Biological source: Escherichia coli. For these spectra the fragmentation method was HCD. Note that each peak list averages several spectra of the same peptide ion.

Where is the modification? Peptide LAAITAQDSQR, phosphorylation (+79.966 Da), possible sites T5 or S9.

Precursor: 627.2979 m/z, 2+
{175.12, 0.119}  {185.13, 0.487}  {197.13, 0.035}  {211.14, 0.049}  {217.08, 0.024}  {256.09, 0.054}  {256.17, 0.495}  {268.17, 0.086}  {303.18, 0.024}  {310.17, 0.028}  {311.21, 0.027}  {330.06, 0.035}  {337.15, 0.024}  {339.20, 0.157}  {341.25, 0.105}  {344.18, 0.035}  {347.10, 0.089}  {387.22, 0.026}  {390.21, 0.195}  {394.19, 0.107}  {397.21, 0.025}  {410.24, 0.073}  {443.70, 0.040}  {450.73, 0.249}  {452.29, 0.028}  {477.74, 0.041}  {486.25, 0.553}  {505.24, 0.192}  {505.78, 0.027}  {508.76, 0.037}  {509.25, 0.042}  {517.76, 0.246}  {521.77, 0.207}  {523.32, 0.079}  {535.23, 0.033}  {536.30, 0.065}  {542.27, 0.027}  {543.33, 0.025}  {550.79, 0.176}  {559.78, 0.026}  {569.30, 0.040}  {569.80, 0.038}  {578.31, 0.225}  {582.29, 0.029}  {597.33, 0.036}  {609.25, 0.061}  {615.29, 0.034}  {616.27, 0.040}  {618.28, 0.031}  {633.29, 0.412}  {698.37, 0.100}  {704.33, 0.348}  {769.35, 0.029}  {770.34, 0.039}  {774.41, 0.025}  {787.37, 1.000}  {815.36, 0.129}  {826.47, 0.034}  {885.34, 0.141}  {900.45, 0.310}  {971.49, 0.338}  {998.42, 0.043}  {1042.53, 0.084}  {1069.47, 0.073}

Localized to T5: LAAIT[Phospho]AQDSQR. The ion evidence from y3 at 390.21, y5 at 633.29 and y6 at 704.33 matches a modified T5 and not a modification on S9.

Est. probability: 99%
Fragment ions: 175.12 = y1 | 185.13 = b2 | 256.17 = b3 | 303.18 = y2 | 390.21 = y3 | 394.19 = y7-H3PO4++ | 450.73 = y8-H3PO4++ | 452.29 = b5-H3PO4 | 486.25 = y9-H3PO4++ | 505.24 = y4 | 521.77 = y10-H3PO4++ | 523.32 = b6-H3PO4 | 535.23 = y9++ | 578.31 = parent-H3PO4++ | 615.29 = y5-H2O | 616.27 = y5-NH3 | 633.29 = y5 | 704.33 = y6 | 787.37 = y7-H3PO4 | 885.34 = y7 | 900.45 = y8-H3PO4 | 971.49 = y9-H3PO4 | 998.42 = y8 | 1042.53 = y10-H3PO4 | 1069.47 = y9